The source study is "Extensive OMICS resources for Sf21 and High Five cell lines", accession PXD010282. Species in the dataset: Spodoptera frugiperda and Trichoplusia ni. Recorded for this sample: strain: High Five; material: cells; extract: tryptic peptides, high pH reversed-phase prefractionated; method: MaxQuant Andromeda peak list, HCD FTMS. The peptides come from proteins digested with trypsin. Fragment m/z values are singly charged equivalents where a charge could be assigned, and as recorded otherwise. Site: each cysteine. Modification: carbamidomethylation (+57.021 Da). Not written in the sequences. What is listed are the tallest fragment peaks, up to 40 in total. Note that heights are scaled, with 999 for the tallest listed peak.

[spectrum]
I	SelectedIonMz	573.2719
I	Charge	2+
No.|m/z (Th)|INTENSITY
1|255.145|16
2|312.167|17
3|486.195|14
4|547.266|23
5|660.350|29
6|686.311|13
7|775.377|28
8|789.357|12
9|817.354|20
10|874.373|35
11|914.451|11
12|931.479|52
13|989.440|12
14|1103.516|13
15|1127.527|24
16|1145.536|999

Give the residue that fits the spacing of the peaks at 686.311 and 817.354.
Gap 131.043: methionine (M), residue mass 131.040.

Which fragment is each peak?
547.27 is y5, 660.35 is y6, 775.38 is y7, 931.48 is y8, 486.20 is b4, 686.31 is b6, 817.35 is b7, 874.37 is b8, 255.15 is y2-17, 312.17 is y3-17, 914.45 is y8-17, 789.36 is a7, 1145.54 is parent

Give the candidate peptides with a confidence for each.
(+42.01)-GDRDLSMGPR [confident]

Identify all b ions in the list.
b4, b6, b7 and b8.